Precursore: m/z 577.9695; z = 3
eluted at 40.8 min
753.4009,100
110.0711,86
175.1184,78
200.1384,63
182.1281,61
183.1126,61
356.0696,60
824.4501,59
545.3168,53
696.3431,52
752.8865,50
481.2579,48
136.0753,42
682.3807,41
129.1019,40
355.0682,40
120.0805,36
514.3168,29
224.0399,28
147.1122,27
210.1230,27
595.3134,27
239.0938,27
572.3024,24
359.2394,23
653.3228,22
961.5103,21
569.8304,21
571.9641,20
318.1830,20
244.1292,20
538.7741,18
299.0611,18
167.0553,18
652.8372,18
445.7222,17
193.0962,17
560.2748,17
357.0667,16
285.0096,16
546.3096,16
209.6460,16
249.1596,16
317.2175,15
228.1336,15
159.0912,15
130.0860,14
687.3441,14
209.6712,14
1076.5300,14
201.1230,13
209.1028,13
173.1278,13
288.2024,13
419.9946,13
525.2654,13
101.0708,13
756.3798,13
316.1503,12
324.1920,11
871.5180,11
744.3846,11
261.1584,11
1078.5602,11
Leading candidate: QVLSDLDHAAHWAIR
Match probability: 0.99
Modifications: none
Molecular formula: C77H118N24O22
Calculated monoisotopic mass: 1730.8853 Da
Error: +0.8 ppm
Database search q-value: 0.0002
Observed mass: 1730.887 Da
Order taken from the database: Q1-V2, S4-D5
Annotation:
| m/z | ion |
|---|---|
| 175.1184 | y1+ +R |
| 288.2024 | y2+ +I |
| 359.2394 | y3+ +A |
| 545.3168 | y4+ +W |
| 682.3807 | y5+ +H |
| 824.4501 | y7+ +AA |
| 961.5103 | y8+ +H |
| 481.2579 | y8++ |
| 1076.5300 | y9+ +D |
| 538.7741 | y9++ |
| 595.3134 | y10++ +L |
| 696.3431 | y12++ +SD |
| 752.8865 | y13++ +L |
| 228.1336 | b2+ +QV |
| 210.1230 | b2-H2O+ |
| 324.1920 | b3-NH3+ |
| 525.2654 | b5-H2O+ |
| 445.7222 | b8-H2O++ |
| 101.0708 | a1+ |
| 200.1384 | a2+ |
| 571.9641 | precursor-H2O+++ |
| 173.1278 | internal-LS-CO |
| 183.1126 | internal-LS-H2O |
| 201.1230 | internal-LS |
| 209.1028 | internal-HA |
| 316.1503 | internal-LSD |
| 110.0711 | Imm-H |
| 159.0912 | Imm-W |
| 572.3024 | precursor-H2O+++ 13C |

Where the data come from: The proteins underwent trypsin digestion. Tandem mass spectra were obtained on Q Exactive HF.